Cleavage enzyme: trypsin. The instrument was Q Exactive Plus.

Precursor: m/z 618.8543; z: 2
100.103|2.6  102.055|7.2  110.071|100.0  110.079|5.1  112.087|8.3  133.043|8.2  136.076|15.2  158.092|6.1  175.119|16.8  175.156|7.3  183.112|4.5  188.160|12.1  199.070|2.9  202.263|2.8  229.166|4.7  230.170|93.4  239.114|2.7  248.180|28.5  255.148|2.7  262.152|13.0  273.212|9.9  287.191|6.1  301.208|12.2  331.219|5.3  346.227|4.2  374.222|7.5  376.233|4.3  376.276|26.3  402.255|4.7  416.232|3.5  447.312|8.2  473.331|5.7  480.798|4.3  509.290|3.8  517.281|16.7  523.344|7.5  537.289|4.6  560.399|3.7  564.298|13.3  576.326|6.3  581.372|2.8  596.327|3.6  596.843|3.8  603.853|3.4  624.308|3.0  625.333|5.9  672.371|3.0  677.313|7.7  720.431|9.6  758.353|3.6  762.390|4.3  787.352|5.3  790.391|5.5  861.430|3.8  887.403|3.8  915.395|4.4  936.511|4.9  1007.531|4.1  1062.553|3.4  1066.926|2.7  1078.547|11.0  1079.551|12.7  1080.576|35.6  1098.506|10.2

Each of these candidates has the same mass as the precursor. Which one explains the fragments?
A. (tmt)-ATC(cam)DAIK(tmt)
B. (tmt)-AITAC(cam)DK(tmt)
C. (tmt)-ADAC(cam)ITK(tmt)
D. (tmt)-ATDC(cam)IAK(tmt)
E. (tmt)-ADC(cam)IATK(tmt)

The answer is D, (tmt)-ATDC(cam)IAK(tmt).

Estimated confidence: 99%
Marked peaks: 133.043 immonium C(cam) | 230.170 tag ion | 273.212 a1 | 301.208 b1 | 376.276 y1 | 402.255 b2 | 447.312 y2 | 517.281 b3 | 560.399 y3 | 677.313 b4 | 720.431 y4 | 790.391 b5 | 861.430 b6 | 936.511 y6